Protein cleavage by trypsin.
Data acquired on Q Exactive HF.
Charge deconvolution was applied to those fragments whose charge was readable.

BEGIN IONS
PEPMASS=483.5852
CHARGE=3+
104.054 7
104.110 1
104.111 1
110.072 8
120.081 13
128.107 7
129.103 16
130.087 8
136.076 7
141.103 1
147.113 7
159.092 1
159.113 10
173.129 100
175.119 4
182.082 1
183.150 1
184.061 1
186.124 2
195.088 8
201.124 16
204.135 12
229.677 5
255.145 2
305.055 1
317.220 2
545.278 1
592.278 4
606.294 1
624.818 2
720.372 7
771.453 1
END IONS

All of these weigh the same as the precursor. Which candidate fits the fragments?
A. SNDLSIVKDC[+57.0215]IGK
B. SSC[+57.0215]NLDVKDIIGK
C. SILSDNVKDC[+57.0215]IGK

Select C (SILSDNVKDC[+57.0215]IGK). Matching b and y ions: 6 for A, 4 for B and 8 for C.

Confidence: very strong
Fragment annotation:
129.103  y1-H2O
130.087  y1-NH3
147.113  y1
159.113  y3^2
173.129  a2
186.124  y2-H2O
201.124  b2
204.135  y2
317.220  y3
592.278  y5
624.818  y11^2
720.372  y6